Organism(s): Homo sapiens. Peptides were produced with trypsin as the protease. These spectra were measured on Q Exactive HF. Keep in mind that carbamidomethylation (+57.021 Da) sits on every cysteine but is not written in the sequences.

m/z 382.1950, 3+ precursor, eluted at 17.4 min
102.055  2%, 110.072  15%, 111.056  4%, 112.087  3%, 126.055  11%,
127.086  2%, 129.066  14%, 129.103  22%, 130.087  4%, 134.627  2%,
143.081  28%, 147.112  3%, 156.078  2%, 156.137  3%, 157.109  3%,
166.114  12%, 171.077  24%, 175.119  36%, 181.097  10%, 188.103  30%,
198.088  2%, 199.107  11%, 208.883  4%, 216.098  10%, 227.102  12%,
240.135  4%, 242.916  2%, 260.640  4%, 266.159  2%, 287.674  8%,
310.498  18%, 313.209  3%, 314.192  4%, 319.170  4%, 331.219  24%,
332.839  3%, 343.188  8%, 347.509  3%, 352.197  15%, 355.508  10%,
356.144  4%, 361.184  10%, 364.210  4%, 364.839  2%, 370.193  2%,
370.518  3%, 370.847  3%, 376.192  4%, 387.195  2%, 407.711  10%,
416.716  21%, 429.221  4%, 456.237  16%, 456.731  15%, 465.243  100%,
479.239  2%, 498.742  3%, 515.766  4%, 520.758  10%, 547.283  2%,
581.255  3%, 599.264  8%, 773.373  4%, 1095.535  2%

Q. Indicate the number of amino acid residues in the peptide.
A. Its length is 9 residues.

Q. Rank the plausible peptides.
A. NTPEEKDRR
Certainty: 99%

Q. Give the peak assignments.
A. y7 2+ at 465.243, y1 at 175.119, a2 at 188.103, y2 at 331.219, y6 2+ at 416.716, y7 3+ at 310.498, y7-H2O 2+ at 456.237, y5 2+ at 352.197, y7-NH3 2+ at 456.731, y2 2+ at 166.114, internal PE at 227.102, internal TP at 199.107, y6-H2O 2+ at 407.711, b2 at 216.098, internal TP-H2O at 181.097, internal PEEKD at 599.264, y4 2+ at 287.674, y5-H2O 2+ at 343.188, y3-NH3 at 429.221, y2-NH3 at 314.192, precursor-H2O 3+ at 376.192, internal PEE at 356.144, y8 2+ at 515.766, imm R-NH3 at 112.087, y2-H2O at 313.209, y1-H2O at 157.109, b2-H2O at 198.088, imm E at 102.055